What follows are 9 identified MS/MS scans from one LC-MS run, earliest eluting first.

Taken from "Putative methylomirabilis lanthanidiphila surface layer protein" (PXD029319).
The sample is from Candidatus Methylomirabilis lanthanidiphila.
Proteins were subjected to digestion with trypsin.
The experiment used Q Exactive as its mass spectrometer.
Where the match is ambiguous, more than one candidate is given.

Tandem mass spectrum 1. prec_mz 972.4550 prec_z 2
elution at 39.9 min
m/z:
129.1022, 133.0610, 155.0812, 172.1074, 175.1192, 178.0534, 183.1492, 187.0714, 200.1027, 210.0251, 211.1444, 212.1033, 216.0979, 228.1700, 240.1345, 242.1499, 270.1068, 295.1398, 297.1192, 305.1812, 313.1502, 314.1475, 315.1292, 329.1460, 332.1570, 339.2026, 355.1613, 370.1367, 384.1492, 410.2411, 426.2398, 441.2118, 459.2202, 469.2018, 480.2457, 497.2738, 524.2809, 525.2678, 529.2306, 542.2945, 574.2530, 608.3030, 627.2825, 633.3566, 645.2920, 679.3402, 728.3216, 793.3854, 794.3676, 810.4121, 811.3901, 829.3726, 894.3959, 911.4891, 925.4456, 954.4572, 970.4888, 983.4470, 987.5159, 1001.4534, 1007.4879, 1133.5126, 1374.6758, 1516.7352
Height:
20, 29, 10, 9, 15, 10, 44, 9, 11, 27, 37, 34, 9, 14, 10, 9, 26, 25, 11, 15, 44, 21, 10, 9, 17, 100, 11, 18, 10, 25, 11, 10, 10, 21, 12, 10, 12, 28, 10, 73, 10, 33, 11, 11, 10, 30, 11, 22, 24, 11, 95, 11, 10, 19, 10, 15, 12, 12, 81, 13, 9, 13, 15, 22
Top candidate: SADGGVSATTTANPGDPLQAN
Match confidence: fairly high, 90%
Matched intensity: 49% | Backbone bonds with an ion: 7 of 20 | Precursor neutral mass: 1942.895 Da | Termini: one end was not made by the enzyme
Annotated peaks:
133.06	y1
187.07	y2-NH3
270.11	PGD internal
314.15	y3-H2O
315.13	y3-NH3
329.15	DGGV internal
332.16	y3
339.20	PLQ internal
370.14	b5-H2O
410.24	PLQA internal
469.20	b6-H2O
480.25	PGDPL internal
525.27	y5-NH3
542.29	y5
574.25	b7
608.30	PGDPLQ internal
627.28	b8-H2O
645.29	b8
728.32	b9-H2O
793.39	y8-H2O
794.37	y8-NH3
811.39	y8
829.37	b10-H2O
925.45	y9
1001.45	b12-H2O
1133.51	b13

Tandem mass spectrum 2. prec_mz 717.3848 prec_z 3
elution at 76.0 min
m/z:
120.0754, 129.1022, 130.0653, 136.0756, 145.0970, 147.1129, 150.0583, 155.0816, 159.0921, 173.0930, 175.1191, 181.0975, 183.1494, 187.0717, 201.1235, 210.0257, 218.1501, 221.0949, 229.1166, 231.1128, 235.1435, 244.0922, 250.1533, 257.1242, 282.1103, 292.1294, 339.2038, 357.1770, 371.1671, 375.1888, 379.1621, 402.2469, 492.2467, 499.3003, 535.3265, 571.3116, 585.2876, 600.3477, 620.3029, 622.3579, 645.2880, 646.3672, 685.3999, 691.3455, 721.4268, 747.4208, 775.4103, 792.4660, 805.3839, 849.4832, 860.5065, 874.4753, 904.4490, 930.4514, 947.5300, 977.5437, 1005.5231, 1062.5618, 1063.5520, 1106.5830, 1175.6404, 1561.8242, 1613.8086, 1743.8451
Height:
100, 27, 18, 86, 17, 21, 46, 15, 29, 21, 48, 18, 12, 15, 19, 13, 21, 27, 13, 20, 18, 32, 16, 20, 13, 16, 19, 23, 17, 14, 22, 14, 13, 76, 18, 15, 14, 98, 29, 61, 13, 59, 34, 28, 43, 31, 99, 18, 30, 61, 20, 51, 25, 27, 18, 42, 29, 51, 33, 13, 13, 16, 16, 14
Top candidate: SSSLLTPGSTLEGAGAVSGFLAK
Match confidence: high, 99%
Matched intensity: 26% | Backbone bonds with an ion: 11 of 22 | Precursor neutral mass: 2149.133 Da | Termini: one end was not made by the enzyme
Annotated peaks:
129.10	y1-H2O
147.11	y1
201.12	y2-NH3
218.15	y2
244.09	b3-H2O
257.12	GAGA internal
292.13	SGF internal
357.18	b4-H2O
375.19	b4
535.33	y5
571.31	b6-H2O
585.29	PGSTLE internal
622.36	y6
721.43	y7
792.47	y8
849.48	y9
977.54	y11
1106.58	y12
1561.82	y17

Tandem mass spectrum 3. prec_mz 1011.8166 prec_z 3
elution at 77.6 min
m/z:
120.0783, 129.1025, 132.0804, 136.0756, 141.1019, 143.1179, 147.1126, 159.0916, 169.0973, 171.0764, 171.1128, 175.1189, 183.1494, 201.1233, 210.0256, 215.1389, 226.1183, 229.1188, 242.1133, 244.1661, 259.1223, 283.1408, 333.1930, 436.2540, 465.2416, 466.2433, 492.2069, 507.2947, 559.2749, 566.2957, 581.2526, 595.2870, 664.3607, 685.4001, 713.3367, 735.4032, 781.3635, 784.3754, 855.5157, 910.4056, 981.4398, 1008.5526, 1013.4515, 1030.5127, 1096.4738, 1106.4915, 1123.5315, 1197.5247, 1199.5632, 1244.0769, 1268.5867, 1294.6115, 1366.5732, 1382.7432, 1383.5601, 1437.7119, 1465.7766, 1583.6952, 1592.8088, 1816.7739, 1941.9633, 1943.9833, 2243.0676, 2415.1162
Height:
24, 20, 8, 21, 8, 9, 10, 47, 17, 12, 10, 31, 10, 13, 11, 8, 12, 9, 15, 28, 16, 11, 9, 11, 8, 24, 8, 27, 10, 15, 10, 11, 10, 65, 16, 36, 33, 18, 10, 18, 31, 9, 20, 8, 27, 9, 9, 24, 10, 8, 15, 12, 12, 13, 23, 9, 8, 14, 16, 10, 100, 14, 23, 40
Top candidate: VEPAGPIAPGQTVTMSIDATDAEWEYQR via the M+1 peak
Match confidence: fairly high, 85%
Other contenders: VEPAGPIAPGQ[Deamidated]TVTMSIDATDAEWEYQR - very low, 5%
Matched intensity: 38% | Backbone bonds with an ion: 13 of 27 | Precursor neutral mass: 3032.428 Da (M+1 peak)
Annotated peaks (top candidate):
136.08	imm. Y
159.09	imm. W
175.12	y1
201.12	a2
226.12	PAG internal
229.12	b2
283.14	PGQ internal
436.25	PAGPI internal
466.24	y3
507.29	PAGPIA internal
595.29	y4
664.36	b7
735.40	b8
781.36	y5
910.41	y6
981.44	y7
1096.47	y8
1197.52	y9
1366.57	y11-NH3
1383.56	y11
1583.70	y13

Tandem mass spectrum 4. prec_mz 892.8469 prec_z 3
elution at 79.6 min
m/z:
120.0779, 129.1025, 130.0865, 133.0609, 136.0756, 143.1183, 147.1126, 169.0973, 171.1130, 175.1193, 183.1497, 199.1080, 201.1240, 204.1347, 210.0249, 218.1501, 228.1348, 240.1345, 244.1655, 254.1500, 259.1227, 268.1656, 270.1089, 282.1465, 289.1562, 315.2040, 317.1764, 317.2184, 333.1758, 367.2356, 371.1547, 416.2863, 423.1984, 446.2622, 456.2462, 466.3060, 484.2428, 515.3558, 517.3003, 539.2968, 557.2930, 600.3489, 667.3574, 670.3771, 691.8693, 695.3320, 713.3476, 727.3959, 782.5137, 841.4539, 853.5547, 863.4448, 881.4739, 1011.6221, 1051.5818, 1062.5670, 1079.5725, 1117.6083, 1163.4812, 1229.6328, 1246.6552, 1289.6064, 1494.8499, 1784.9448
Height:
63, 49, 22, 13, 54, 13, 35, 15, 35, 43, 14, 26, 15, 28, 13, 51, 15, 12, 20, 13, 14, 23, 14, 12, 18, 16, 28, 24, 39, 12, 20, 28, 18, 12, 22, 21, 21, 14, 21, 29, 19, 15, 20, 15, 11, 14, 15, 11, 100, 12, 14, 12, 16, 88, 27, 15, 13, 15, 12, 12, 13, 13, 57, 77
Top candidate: VAPTTSVALGTALPTDGIGTAPGLVVIGK
Match confidence: fairly high, 90%
Matched intensity: 43% | Backbone bonds with an ion: 13 of 28 | Precursor neutral mass: 2675.519 Da | Termini: one end was not made by the enzyme
Annotated peaks:
129.10	y1-H2O
130.09	y1-NH3
143.12	a2
147.11	y1
171.11	b2
204.13	y2
228.13	GIG internal
268.17	b3
317.22	y3
367.24	PGLV internal
371.15	PTDG internal
416.29	y4
466.31	PGLVV internal
484.24	PTDGI internal
515.36	y5
557.29	b6
727.40	b8
782.51	y8
853.55	y9
1011.62	y11
1051.58	b12-H2O
1494.85	y16

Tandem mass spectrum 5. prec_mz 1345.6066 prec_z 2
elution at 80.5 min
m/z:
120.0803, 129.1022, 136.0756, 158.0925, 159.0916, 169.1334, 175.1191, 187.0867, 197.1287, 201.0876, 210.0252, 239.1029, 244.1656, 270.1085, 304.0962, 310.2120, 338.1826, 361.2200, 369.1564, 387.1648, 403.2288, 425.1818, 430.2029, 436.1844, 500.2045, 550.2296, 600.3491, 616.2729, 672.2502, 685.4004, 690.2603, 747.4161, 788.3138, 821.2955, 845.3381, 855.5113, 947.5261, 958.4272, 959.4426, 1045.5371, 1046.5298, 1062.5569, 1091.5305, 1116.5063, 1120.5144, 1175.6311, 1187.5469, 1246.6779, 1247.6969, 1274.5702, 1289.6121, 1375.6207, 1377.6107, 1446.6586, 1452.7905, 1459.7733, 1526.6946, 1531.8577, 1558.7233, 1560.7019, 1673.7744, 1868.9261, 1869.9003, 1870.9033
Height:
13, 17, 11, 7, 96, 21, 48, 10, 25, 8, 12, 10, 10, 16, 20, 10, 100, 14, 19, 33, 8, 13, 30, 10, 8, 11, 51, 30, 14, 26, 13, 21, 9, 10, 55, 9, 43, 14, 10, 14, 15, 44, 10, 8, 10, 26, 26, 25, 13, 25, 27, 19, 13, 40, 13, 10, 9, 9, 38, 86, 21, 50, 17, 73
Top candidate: EAWMN[Deamidated]GMPVINATSTQLGGDYDYR
Match confidence: fairly high, 90%
Matched intensity: 52% | Backbone bonds with an ion: 16 of 23 | Precursor neutral mass: 2689.199 Da
Annotated peaks:
136.08	imm. Y
158.09	y1-NH3
159.09	imm. W
169.13	PV-CO internal
175.12	y1
197.13	PV internal
201.09	b2
304.10	MN[Deamidated]G internal
310.21	PVI internal
338.18	y2
369.16	b3-H2O
387.16	b3
436.18	y3-NH3
500.20	b4-H2O
616.27	y4
672.25	b6-H2O
690.26	b6
788.31	y6
821.30	b7
845.34	y7
958.43	y8
1187.55	y10
1274.57	y11
1375.62	y12
1446.66	y13
1560.70	y14
1673.77	y15
1869.90	y17

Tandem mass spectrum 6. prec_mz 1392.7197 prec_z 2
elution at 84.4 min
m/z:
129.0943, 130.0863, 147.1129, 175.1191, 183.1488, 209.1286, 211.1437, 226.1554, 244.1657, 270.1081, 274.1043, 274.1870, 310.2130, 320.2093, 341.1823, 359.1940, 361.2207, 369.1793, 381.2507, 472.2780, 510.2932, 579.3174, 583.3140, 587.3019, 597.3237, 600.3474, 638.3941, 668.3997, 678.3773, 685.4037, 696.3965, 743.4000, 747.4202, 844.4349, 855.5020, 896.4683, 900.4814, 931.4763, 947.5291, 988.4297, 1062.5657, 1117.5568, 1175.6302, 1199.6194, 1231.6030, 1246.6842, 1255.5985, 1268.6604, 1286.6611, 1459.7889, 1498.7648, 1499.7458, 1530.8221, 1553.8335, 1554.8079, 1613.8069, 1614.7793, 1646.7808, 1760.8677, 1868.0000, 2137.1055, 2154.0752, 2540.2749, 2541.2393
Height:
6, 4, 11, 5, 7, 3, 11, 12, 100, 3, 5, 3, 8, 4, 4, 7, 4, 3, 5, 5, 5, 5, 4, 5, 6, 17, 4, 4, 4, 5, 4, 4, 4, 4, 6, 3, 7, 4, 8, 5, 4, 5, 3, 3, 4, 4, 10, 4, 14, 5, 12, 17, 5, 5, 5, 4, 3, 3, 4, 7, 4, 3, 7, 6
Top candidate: SATTTANPGDPLQANVAIDSLFPAASVR
Match confidence: fairly high, 90%
Matched intensity: 14% | Backbone bonds with an ion: 11 of 27 | Precursor neutral mass: 2783.425 Da | Termini: one end was not made by the enzyme
Annotated peaks:
175.12	y1
274.19	y2
361.22	y3
583.31	y6-NH3
600.35	y6
747.42	y7
947.53	y9
1062.57	y10
1175.63	y11
1246.68	y12
1459.79	y14
1530.82	y15

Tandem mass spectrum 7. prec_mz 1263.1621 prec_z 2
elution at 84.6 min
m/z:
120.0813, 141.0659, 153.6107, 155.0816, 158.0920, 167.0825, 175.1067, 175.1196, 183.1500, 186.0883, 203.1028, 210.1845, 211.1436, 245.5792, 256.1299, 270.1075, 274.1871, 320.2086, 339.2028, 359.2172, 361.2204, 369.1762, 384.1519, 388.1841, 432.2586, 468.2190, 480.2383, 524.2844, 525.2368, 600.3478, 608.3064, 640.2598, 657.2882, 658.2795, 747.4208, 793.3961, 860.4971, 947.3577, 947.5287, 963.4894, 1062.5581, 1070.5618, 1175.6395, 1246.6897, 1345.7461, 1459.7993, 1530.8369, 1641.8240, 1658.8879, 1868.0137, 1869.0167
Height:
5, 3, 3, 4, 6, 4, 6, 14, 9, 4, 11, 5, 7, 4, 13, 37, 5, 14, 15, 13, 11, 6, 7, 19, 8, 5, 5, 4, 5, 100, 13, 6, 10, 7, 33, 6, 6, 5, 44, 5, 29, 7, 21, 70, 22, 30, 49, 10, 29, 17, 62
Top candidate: TTANPGDPLQANVAIDSLFPAASVR
Match confidence: high, 99%
Matched intensity: 86% | Backbone bonds with an ion: 18 of 24 | Precursor neutral mass: 2524.310 Da | Termini: one end was not made by the enzyme
Annotated peaks:
120.08	imm. F
155.08	PG internal
158.09	y1-NH3
175.11	a2
175.12	y1
183.15	PL-CO internal
186.09	AN internal
203.10	b2
211.14	PL internal
256.13	b3-H2O
270.11	PGD internal
274.19	y2
339.20	PLQ internal
361.22	y3
384.15	NPGD internal
388.18	b4
432.26	y4
524.28	PLQAN internal
525.24	b6-NH3
600.35	y6
608.31	PGDPLQ internal
640.26	b7-NH3
657.29	b7
747.42	y7
860.50	y8
947.53	y9
1062.56	y10
1175.64	y11
1246.69	y12
1345.75	y13
1459.80	y14
1530.84	y15
1658.89	y16
1869.02	y18

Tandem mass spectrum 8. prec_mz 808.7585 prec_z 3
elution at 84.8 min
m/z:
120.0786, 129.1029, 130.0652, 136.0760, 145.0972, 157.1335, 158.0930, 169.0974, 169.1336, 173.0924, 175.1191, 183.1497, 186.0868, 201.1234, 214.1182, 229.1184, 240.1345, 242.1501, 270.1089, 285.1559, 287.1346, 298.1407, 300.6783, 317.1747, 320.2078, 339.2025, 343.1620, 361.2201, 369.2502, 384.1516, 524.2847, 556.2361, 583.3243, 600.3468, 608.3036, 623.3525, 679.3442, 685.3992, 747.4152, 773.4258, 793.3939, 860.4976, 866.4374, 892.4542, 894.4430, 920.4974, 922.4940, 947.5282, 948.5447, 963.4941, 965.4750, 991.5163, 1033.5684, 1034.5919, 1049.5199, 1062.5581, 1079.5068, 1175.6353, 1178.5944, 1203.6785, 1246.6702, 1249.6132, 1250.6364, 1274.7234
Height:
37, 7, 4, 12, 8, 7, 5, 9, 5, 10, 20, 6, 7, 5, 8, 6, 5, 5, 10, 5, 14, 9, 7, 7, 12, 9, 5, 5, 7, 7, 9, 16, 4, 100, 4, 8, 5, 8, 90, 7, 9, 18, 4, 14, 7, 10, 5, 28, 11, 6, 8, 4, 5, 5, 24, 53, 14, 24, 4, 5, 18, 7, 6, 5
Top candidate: TANPGDPLQANVAIDSLFPAASVR
Match confidence: high, 99%
Matched intensity: 74% | Backbone bonds with an ion: 15 of 23 | Precursor neutral mass: 2423.254 Da | Termini: one end was not made by the enzyme
Annotated peaks:
120.08	imm. F
145.10	a2
158.09	y1-NH3
169.10	PA internal
173.09	b2
175.12	y1
186.09	AN internal
201.12	SL internal
214.12	NV internal
229.12	ID internal
240.13	PAA internal
242.15	LQ internal
270.11	b3-NH3
285.16	ANV internal
287.13	b3
300.68	y6²⁺
339.20	PLQ internal
361.22	y3
384.15	NPGD internal
524.28	PLQAN internal
556.24	b6
583.32	y6-NH3
600.35	y6
608.30	PGDPLQ internal
623.35	PLQANV internal
747.42	y7
860.50	y8
866.44	a9
894.44	b9
947.53	y9
965.48	b10
1062.56	y10
1079.51	b11
1175.64	y11
1178.59	b12
1246.67	y12
1249.61	b13

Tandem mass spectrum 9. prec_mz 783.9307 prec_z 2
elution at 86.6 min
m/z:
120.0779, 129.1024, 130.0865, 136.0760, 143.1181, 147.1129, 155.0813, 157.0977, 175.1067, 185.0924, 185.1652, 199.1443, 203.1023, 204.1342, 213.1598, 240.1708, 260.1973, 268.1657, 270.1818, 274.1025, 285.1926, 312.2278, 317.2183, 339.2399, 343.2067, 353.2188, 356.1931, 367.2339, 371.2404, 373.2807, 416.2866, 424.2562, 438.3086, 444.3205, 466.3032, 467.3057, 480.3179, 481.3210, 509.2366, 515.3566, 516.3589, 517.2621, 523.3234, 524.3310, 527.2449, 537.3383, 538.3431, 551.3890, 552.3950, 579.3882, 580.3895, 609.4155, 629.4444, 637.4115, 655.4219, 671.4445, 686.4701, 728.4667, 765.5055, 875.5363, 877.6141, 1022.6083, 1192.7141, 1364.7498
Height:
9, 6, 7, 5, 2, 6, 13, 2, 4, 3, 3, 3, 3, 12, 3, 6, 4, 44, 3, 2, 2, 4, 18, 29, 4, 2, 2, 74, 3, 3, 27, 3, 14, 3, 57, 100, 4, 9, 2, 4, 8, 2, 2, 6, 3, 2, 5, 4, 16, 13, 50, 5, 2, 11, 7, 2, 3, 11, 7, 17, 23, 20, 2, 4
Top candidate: TTGN[Deamidated]GLFFGGGLALLK
Match confidence: fairly high, 90%
Matched intensity: 13% | Backbone bonds with an ion: 10 of 15 | Precursor neutral mass: 1565.847 Da
Annotated peaks:
129.10	y1-H2O
130.09	y1-NH3
147.11	y1
175.11	a2
185.09	b2-H2O
203.10	b2
260.20	y2
373.28	y3
444.32	y4
527.24	b6-H2O
671.44	y7
728.47	y8
875.54	y9
1022.61	y10
1192.71	y12
1364.75	y14